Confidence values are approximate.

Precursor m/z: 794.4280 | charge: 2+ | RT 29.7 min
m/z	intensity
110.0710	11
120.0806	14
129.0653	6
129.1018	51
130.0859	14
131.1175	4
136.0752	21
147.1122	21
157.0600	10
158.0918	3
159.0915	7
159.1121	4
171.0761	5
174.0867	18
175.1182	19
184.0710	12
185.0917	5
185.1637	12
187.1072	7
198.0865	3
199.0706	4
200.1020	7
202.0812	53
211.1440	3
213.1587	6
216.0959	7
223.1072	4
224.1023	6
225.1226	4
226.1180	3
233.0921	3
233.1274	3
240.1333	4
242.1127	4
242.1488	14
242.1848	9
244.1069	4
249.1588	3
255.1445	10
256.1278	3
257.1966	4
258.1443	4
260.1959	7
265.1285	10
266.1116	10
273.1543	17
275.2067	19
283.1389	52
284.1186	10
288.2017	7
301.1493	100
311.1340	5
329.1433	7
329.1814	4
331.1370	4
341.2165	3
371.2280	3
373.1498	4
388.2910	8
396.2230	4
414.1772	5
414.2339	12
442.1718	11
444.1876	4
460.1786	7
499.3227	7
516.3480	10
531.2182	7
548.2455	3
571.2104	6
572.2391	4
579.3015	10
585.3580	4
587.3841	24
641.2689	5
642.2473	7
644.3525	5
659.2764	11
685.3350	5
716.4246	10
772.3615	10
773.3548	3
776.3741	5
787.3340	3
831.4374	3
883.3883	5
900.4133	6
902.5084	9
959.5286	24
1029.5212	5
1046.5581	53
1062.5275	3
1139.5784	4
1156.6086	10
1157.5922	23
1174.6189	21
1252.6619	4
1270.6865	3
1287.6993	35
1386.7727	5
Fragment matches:
129.1018	y1-H2O
130.0859	y1-NH3
147.1122	y1
159.0915	imm W
159.1121	SV-CO internal
174.0867	a2
184.0710	b2-H2O
185.1637	VL-CO internal
187.1072	SV internal
198.0865	QS-H2O internal
200.1020	AQ internal
202.0812	b2
213.1587	VL internal
216.0959	QS internal
242.1488	LQ internal
242.1848	IK internal
244.1069	GW internal
257.1966	y2-H2O
273.1543	a3
275.2067	y2
283.1389	b3-H2O
284.1186	b3-NH3
301.1493	b3
311.1340	EAQ-H2O internal
329.1433	EAQ internal
329.1814	LQS internal
331.1370	SGW internal
341.2165	VLQ internal
373.1498	GWE internal
388.2910	y3
396.2230	b4-H2O
414.2339	b4
444.1876	GWEA internal
460.1786	SGWE internal
499.3227	y4-NH3
516.3480	y4
579.3015	y10-NH3++
587.3841	y5
644.3525	y11++
716.4246	y6
902.5084	y7
959.5286	y8
1029.5212	y9-NH3
1046.5581	y9
1156.6086	y10-H2O
1157.5922	y10-NH3
1174.6189	y10
1270.6865	y11-NH3
1287.6993	y11
1386.7727	y12
Putative peptide: NSVLQSGWEAQIKK - secure
Modifications: none; Calculated mass: 1586.8417 Da; Mass error: -0.1 ppm; Share of listed intensity explained: 71%; Bond coverage: 12 of 13; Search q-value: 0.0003; Source protein: AMP deaminase (AMD1, P15274); Location: 743-756; Order not fixed by the main ion series: N1-S2

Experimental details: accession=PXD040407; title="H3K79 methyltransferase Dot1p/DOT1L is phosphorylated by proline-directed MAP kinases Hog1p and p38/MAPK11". Organism(s): Saccharomyces cerevisiae. Conditions of this sample: material: purified Dot1p protein (gel band). The digest was prepared with trypsin. The instrument was Q Exactive HF.